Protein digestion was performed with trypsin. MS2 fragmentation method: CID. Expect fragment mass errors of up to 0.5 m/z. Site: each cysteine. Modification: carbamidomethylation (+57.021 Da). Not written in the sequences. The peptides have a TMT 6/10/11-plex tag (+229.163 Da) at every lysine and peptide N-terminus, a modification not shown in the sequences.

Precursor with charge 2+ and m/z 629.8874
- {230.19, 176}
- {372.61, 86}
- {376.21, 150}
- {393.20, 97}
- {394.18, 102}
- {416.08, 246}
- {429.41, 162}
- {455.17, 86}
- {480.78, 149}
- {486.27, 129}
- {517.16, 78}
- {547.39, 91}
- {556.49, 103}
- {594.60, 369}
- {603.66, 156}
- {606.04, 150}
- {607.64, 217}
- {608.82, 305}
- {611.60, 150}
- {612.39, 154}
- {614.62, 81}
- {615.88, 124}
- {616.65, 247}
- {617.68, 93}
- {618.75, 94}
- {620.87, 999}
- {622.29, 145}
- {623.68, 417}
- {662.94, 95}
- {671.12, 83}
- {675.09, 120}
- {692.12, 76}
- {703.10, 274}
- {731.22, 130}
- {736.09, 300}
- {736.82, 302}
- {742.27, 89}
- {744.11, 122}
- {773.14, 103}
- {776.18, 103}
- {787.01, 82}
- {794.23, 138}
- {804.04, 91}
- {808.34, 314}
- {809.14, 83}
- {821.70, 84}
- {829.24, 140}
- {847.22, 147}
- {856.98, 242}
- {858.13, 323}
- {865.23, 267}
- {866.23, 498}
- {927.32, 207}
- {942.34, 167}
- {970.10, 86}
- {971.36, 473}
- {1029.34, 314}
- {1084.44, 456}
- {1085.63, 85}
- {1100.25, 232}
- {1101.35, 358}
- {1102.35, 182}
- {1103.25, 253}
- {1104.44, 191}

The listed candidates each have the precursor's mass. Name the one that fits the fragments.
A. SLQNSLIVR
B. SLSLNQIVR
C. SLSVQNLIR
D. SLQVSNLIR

C, which is SLSVQNLIR. Number of matched b and y ions: 3 for A, 6 for B, 9 for C and 6 for D.

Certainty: very high, 99%
What each peak is:
mz,ion
742.27,y6
829.24,y7
942.34,y8
517.16,b3
744.11,b5
858.13,b6
971.36,b7
1084.44,b8
620.87,parent-H2O 2+
1085.63,b8 isotope